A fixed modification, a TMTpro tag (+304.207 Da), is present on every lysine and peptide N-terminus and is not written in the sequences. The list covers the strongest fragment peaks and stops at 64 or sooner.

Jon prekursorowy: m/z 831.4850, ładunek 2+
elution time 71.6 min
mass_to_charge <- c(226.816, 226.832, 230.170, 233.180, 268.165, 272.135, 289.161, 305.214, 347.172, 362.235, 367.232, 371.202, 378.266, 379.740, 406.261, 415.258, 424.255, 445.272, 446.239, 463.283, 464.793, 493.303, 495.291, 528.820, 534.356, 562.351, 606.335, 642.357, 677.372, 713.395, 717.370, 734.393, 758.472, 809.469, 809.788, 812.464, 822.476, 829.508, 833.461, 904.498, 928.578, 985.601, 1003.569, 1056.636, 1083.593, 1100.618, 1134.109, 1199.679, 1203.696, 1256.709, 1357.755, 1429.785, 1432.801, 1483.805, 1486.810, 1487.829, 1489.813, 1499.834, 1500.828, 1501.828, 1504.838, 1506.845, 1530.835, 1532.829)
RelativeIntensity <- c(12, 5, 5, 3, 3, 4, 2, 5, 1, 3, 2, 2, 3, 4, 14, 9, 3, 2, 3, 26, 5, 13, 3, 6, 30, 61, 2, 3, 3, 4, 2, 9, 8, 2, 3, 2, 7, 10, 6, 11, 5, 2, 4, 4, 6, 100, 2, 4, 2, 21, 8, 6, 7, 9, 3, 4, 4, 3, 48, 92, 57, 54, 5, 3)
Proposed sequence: TGVPVAVGAFAVNR [99%]
Calculated monoisotopic mass: 1660.9585 Da; Error: -1.9 ppm; Bond coverage: 11 of 13; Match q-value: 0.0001; Protein match: AtoB protein (atoB, Q6MQQ6); Position in protein: 74-87; Neutral mass: 1660.955 Da
Peak assignments: 289.161 [y2], 606.335 [y5], 677.372 [y6], 734.393 [y7], 833.461 [y8], 904.498 [y9], 1003.569 [y10], 1100.618 [y11], 1199.679 [y12], 1256.709 [y13], 406.261 [b1], 463.283 [b2], 562.351 [b3], 758.472 [b5], 829.508 [b6], 928.578 [b7], 985.601 [b8], 1056.636 [b9], 1203.696 [b10], 272.135 [y2-NH3], 371.202 [y3-NH3], 717.370 [y7-NH3], 1083.593 [y11-NH3], 445.272 [b2-H2O], 378.266 [a1], 534.356 [a3], 822.476 [precursor-H2O++], 268.165 [PVA internal], 347.172 [GAFA internal], 367.232 [VPVA internal], 424.255 [PVAVG internal], 495.291 [PVAVGA internal], 305.214 [tag ion]

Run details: The sample was sourced from Bdellovibrio bacteriovorus HD100. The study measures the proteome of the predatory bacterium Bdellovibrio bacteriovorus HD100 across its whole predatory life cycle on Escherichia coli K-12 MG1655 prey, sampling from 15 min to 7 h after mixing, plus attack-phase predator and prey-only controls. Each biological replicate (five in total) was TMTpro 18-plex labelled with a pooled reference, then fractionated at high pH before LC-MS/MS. The sample: strain: HD100 and K-12 MG1655; material: cell pellet; genotype: wild type; medium: Ca/HEPES buffer. Enzymatic digestion was performed using trypsin. The mass spectrometer was Orbitrap Fusion Lumos.